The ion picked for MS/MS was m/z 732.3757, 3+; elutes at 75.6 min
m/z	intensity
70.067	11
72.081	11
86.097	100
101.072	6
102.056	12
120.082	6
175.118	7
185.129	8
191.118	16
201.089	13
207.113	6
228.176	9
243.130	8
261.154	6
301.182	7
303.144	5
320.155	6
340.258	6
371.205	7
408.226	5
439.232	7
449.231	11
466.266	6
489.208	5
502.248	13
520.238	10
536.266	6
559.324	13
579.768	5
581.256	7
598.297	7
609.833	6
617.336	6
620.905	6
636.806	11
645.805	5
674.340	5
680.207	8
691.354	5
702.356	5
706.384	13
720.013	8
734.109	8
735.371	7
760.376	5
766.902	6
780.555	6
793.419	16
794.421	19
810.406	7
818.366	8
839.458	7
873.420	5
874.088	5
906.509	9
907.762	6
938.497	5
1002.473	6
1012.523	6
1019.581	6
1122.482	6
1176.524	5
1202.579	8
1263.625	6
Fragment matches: 86.097 Imm-L/I, 191.118 a2, 793.419 y7, 706.384 y6, 559.324 y5, 70.067 Imm-P, 520.238 b5, 906.509 y8, 175.118 y1, 1019.581 y9, 320.155 b3, 120.082 Imm-F, 938.497 y17^2, 1176.524 b11
Best match: AFTAEPISEETLLSFLEAAR, strong, 90%
Modifications: none
Molecular formula: C99H155N23O33
Calculated monoisotopic mass: 2194.1158 Da
Error: -4.8 ppm
Matched intensity: 38%
Backbone bonds with an ion: 8 of 19
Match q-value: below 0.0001
Taxon: Pseudomonas putida
Observed mass: 2194.105 Da
Stretches of unproven order: A1-T3, A4-E5, P6-T11, L16-A19

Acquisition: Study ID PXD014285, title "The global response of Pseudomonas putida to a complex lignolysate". The sample under study is from Pseudomonas putida KT2440. Digestion was done with trypsin. Run on 6550 iFunnel Q-TOF LC/MS.